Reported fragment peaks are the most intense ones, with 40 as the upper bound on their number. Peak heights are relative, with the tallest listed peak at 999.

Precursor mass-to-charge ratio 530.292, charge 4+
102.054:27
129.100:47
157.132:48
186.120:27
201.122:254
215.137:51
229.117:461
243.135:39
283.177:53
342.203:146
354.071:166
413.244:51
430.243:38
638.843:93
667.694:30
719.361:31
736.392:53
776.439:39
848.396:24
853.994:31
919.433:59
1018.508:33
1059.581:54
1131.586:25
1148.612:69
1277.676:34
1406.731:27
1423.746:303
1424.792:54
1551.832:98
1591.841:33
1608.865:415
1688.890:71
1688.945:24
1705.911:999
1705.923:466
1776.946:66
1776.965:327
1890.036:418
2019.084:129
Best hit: VELAPGKFQLVAENRRYQ
Estimated confidence: 0.99
Monoisotopic mass: 2117.1382 Da | Explained intensity: 76% | Bonds covered: 10 of 17 | Organism: Homo sapiens | Neutral mass: 2117.139 Da
Assignments:
102.054:27 "E immonium"
129.100:47 "?"
157.132:48 "?"
186.120:27 "?"
201.122:254 "a2"
215.137:51 "internal EL-CO"
229.117:461 "b2"
243.135:39 "internal EL"
283.177:53 "internal PGK"
342.203:146 "b3"
354.071:166 "?"
413.244:51 "b4"
430.243:38 "internal PGKF"
638.843:93 "y10(2+)"
667.694:30 "?"
719.361:31 "y5-NH3"
736.392:53 "y5"
776.439:39 "?"
848.396:24 "y6-NH3"
853.994:31 "?"
919.433:59 "y7-NH3"
1018.508:33 "y8-NH3"
1059.581:54 "precursor(2+)"
1131.586:25 "y9-NH3"
1148.612:69 "y9"
1277.676:34 "?"
1406.731:27 "y11-NH3"
1423.746:303 "y11"
1424.792:54 "?"
1551.832:98 "y12"
1591.841:33 "y13-NH3"
1608.865:415 "y13"
1688.890:71 "y14-NH3"
1688.945:24 "?"
1705.911:999 "y14"
1705.923:466 "?"
1776.946:66 "y15"
1776.965:327 "?"
1890.036:418 "y16"
2019.084:129 "y17"

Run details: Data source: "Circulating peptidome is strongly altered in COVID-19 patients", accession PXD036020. The sample was prepared from Homo sapiens. Recorded for this sample: material: citrate plasma; extract: peptides (anion exchange enrichment, C18 SPE); clinical group: SARS-CoV-2 negative control. The experiment did not involve protease digestion of the sample. The instrument was Q Exactive Plus.